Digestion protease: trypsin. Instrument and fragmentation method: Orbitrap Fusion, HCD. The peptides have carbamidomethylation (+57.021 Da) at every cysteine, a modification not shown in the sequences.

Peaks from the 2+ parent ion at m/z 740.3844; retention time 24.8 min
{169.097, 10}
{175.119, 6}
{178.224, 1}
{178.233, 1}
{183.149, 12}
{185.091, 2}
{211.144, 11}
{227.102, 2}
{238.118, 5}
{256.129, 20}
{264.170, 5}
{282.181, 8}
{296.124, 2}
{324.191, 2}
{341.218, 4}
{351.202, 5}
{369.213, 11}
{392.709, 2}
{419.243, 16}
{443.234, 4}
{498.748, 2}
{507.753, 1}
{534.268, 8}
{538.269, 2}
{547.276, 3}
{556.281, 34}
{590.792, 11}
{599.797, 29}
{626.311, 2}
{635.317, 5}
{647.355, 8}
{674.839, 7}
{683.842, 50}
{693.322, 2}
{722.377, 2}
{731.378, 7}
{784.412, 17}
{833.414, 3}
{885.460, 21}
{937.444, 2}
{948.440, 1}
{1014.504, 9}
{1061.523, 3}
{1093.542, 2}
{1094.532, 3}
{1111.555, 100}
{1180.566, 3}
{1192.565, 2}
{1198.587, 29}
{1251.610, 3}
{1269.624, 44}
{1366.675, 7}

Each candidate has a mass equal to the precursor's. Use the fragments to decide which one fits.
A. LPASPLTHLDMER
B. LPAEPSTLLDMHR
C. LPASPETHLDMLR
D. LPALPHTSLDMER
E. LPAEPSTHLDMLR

Answer: C
A count of matched b and y ions gives 14 for A, 13 for B, 24 for C, 9 for D and 19 for E.

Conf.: high
Peak annotations: {"int PA": 169.097, "y1": 175.119, "a2": 183.149, "int SP": 185.091, "b2": 211.144, "int PE": 227.102, "int PAS-H2O": 238.118, "int PAS": 256.129, "b3-H2O": 264.170, "b3": 282.181, "a4": 341.218, "b4-H2O": 351.202, "b4": 369.213, "y6^2": 392.709, "y3": 419.243, "y7^2": 443.234, "y8-H2O^2": 498.748, "y8^2": 507.753, "y4": 534.268, "y9-H2O^2": 547.276, "y9^2": 556.281, "y10-H2O^2": 590.792, "y10^2": 599.797, "y11-H2O^2": 626.311, "y11^2": 635.317, "y5": 647.355, "y12-H2O^2": 674.839, "y12^2": 683.842, "int PETHLD": 693.322, "prec-H2O^2": 731.378, "y6": 784.412, "b8": 833.414, "y7": 885.460, "y8": 1014.504, "b10": 1061.523, "y9-H2O": 1093.542, "y9-NH3": 1094.532, "y9": 1111.555, "y10-H2O": 1180.566, "b11": 1192.565, "y10": 1198.587, "y11-H2O": 1251.610, "y11": 1269.624, "y12": 1366.675}